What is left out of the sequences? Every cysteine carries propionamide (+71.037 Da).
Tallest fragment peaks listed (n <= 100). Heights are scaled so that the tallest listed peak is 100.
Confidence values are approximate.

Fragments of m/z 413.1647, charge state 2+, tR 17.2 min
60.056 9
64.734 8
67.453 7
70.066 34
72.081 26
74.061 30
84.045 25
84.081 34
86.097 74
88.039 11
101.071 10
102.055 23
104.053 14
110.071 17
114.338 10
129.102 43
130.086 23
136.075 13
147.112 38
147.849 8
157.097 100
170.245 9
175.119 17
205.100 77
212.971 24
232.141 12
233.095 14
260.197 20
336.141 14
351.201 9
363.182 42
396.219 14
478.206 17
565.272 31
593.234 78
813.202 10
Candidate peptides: {"TMDDMGR": 0.99}
Chemical formula: C30H52N10O13S2; Precursor mass error: -1.0 ppm; Bond coverage: 5 of 6; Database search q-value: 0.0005; Protein: Amine oxidase [flavin-containing] B (MAOB, P56560); Species: Bos taurus; Measured neutral mass: 824.315 Da; Order not fixed by the main ion series: T1-M2
Matched peaks: a1 at 74.061; imm(D) at 88.039; imm(M) at 104.053; y1 at 175.119; a2 at 205.100; y2 at 232.141; b2 at 233.095; y3 at 363.182; y4 at 478.206; y5 at 593.234

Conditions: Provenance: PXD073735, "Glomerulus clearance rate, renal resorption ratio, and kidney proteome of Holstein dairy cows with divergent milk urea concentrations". The biological source of the sample is Bos taurus. The sample: strain: German Holstein; material: kidney cortex and medulla; medium: total mixed ration, 15% crude protein. Protease: trypsin. The spectra were recorded on Q Exactive HF.